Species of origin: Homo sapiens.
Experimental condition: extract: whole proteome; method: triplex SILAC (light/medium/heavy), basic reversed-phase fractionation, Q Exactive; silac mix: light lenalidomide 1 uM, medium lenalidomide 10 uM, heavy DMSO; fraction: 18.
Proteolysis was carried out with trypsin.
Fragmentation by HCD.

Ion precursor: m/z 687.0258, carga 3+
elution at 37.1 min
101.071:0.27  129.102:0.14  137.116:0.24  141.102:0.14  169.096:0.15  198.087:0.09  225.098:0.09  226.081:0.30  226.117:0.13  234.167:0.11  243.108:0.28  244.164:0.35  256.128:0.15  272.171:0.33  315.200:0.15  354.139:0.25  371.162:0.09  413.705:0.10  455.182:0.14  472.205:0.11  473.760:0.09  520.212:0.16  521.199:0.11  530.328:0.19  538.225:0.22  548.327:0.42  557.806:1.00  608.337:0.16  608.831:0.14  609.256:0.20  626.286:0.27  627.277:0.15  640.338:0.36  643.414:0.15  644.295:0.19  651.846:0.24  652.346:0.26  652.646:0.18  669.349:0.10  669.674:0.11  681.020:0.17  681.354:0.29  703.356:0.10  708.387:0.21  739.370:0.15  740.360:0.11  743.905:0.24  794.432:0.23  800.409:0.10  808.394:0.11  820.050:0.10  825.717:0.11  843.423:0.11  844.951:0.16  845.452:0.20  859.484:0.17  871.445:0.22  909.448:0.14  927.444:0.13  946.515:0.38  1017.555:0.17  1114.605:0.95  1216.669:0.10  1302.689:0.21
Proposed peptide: QNQTTAISTPASSEISKAPK [0.99]
PTMs: none
Calculated mass: 2058.0593 Da
From protein: E3 SUMO-protein ligase RanBP2 (RANBP2, P49792)
Neutral mass: 2058.056 Da
Order not fixed by the main ion series: Q1-N2, S13-E14, S16-K17, P19-K20
Peak identities: y_2 (244.164); y_3 (315.200); y_5 (530.328); y_6 (643.414); y_8 (859.484); y_9 (946.515); y_9^2 (473.760); y_10 (1017.555); y_11 (1114.605); y_11^2 (557.806); y_12^2 (608.337); y_13 (1302.689); y_13^2 (651.846); y_14^2 (708.387); y_15^2 (743.905); y_16^2 (794.432); y_17^2 (844.951); b_2 (243.108); b_3 (371.162); b_6 (644.295); y_1-H2O (129.102); b_2-H2O (225.098); b_2-NH3 (226.081); b_3-NH3 (354.139); b_4-NH3 (455.182); b_6-H2O (626.286); b_6-NH3 (627.277); b_7-H2O (739.370); b_7-NH3 (740.360); b_9-H2O (927.444); a_1 (101.071); p-H2O^3 (681.020); p-NH3^3 (681.354); int. PA-CO (141.102); int. PA (169.096); int. PAS (256.128); int. PASSE (472.205); y_13^2 13C (652.346); y_17^2 13C (845.452)